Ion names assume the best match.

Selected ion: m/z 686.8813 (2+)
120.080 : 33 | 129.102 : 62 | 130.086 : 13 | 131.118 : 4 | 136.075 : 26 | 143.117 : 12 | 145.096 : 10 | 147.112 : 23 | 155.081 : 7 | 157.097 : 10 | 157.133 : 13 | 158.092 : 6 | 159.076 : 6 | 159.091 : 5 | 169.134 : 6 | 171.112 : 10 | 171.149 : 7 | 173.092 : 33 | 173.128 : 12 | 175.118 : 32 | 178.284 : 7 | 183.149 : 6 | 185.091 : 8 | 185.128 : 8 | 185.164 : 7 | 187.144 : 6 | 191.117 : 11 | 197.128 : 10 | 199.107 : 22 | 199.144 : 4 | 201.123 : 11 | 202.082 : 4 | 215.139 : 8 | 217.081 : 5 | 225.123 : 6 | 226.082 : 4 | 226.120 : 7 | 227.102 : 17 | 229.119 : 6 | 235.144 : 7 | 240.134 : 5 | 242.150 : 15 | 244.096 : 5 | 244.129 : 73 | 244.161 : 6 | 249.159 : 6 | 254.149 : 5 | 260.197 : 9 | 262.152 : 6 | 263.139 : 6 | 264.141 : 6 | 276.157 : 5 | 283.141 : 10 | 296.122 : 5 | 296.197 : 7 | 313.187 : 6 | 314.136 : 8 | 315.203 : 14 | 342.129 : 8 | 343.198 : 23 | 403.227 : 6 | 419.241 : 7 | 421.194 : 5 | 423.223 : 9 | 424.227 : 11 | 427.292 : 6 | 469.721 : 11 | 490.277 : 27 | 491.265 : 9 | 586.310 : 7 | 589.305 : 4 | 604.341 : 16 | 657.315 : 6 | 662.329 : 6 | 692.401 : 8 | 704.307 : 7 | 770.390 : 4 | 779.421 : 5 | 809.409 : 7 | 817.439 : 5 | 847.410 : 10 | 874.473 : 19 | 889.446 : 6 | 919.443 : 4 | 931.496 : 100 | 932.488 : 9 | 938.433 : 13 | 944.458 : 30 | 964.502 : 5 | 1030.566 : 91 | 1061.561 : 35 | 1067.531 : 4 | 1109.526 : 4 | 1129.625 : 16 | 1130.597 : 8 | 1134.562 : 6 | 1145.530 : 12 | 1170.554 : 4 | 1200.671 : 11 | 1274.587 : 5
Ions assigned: 145.096 = a2, 155.081 = b2-H2O, 158.092 = y1-NH3, 173.092 = b2, 175.118 = y1, 226.120 = b3-H2O, 242.150 = internal AAV, 244.129 = b3, 313.187 = internal VVGG, 315.203 = a4, 343.198 = b4, 491.265 = y4, 604.341 = y5, 874.473 = y8, 931.496 = y9, 1030.566 = y10, 1129.625 = y11, 1200.671 = y12
Possible peptides:
* TAAVVGGNVLTSQR | confident, 99%
Formula: C57H101N19O20
Monoisotopic mass: 1371.7470 Da
Matched intensity: 38%
Observed mass: 1371.748 Da
Peptide ends: one end was not made by the enzyme
Order not fixed by the main ion series: T1-A2, G7-V9, T11-Q13

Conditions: Proteins were cut into peptides with trypsin. Instrument | Orbitrap Fusion Lumos.